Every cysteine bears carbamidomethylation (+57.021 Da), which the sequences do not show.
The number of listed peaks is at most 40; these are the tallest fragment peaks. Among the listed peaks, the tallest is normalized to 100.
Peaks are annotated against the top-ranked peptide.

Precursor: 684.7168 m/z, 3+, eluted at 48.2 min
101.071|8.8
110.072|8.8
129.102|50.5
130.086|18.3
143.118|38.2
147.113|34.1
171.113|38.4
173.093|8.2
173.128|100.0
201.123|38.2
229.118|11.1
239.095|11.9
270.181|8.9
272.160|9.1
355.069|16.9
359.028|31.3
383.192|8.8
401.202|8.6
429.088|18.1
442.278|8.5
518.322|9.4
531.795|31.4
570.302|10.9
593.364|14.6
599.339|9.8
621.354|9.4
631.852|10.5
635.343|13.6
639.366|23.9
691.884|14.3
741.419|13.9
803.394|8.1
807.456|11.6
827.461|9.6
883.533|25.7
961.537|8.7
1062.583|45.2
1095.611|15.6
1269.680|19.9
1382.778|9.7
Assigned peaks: 147.113: y1, 173.128: y3^2, 883.533: y8, 1095.611: y10, 1269.680: y12, 635.343: y12^2, 691.884: y13^2, 741.419: y14^2, 827.461: y16^2, 171.113: b2, 270.181: b3, 129.102: y1-H2O, 130.086: y1-NH3, 143.118: a2, 173.093: TA internal, 201.123: IS internal, 229.118: VE internal, 272.160: TAV internal, 401.202: VETA internal
Call: AVVETAVISSPDPVRGEVVK [confident]
Mods: none
Theoretical neutral mass: 2051.1263 Da
Cleavages seen: 10 of 19
Neutral mass: 2051.129 Da
Order not fixed by the main ion series: A1-V2, T5-A6, P11-D12, P13-E17

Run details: organism=Homo sapiens. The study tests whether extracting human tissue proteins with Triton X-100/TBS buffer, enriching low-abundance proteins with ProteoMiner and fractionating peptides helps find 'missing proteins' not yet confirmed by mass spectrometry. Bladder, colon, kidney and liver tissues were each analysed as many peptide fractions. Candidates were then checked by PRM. For these spectra the fragmentation method was HCD.